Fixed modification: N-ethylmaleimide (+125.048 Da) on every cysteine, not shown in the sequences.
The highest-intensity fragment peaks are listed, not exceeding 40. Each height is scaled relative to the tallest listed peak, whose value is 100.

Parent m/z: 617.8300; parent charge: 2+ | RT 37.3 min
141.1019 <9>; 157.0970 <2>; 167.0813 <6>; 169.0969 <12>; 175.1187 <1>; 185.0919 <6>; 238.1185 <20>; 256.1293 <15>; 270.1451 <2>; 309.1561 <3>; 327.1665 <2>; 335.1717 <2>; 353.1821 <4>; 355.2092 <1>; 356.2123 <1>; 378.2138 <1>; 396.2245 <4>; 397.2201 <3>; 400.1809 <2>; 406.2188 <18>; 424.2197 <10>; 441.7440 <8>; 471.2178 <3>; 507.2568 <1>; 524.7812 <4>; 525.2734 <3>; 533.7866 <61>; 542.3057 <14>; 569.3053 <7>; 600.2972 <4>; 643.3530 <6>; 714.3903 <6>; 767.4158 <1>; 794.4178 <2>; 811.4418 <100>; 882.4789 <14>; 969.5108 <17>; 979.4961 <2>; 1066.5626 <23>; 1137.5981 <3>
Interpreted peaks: 175.12 is y1+, 542.31 is y5+, 643.35 is y6+, 714.39 is y7+, 811.44 is y8+, 882.48 is y9+, 441.74 is y9++, 969.51 is y10+, 1066.56 is y11+, 533.79 is y11++, 1137.60 is y12+, 569.31 is y12++, 169.10 is b2+, 353.18 is b4+, 424.22 is b5+, 525.27 is y5-NH3+, 794.42 is y8-NH3+, 397.22 is y8-H2O++, 524.78 is y11-H2O++, 335.17 is b4-H2O+, 141.10 is a2+, 396.22 is a5+, 157.10 is PS-CO internal, 167.08 is PS-H2O internal, 185.09 is PS internal, 238.12 is APS-H2O internal, 256.13 is APS internal, 270.15 is PAT internal, 327.17 is APSA internal
Candidates:
  PAPSAPATPAQAR (0.99)
Modifications: none | Formula: C53H87N17O17 | Monoisotopic mass: 1233.6466 Da | Error: -0.9 ppm | Share of listed intensity explained: 91% | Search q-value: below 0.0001 | Observed mass: 1233.645 Da | Order not shown by the fragments: P9-A12

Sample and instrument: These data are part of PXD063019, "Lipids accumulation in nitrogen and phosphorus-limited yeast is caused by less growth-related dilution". Species in the dataset: Yarrowia lipolytica and Rhodotorula toruloides. The sample: strain: IFO0880; material: cells; method: label-free data-dependent acquisition, Orbitrap Fusion Lumos. Digestion protease: trypsin. For these spectra the fragmentation method was HCD.